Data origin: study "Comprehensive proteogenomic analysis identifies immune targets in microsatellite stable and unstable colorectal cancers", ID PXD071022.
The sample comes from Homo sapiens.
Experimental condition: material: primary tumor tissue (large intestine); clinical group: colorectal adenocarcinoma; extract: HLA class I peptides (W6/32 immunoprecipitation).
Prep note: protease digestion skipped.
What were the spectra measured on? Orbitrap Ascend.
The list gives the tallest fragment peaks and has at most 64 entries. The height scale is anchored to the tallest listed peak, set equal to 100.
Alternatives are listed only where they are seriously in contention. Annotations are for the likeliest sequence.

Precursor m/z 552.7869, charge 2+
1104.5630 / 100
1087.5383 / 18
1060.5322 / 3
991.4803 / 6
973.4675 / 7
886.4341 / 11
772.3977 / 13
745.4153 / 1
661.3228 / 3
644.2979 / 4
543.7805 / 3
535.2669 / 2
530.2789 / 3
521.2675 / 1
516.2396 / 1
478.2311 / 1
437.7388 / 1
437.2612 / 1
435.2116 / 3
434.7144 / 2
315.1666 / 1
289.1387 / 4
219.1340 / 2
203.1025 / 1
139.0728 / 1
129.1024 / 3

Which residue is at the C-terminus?
It is leucine or isoleucine (L/I).

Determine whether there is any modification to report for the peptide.
Negative.

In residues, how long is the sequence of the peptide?
Residue count: 9.

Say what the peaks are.
m/z 219.1340: y2
m/z 437.7388: y7^2
m/z 516.2396: b4
m/z 644.2979: b5
m/z 772.3977: b6
m/z 886.4341: b7
m/z 973.4675: b8
m/z 315.1666: y3-H2O
m/z 434.7144: b7-H2O^2
m/z 435.2116: b7-NH3^2
m/z 478.2311: b8-H2O^2
m/z 203.1025: a2
m/z 543.7805: parent-H2O^2
m/z 1104.5630: parent

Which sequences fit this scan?
TEREQKNSL
Chance of being right: 99%

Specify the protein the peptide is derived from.
Protein bicaudal D homolog 2 (BICD2, Q8TD16), residues 249 to 257.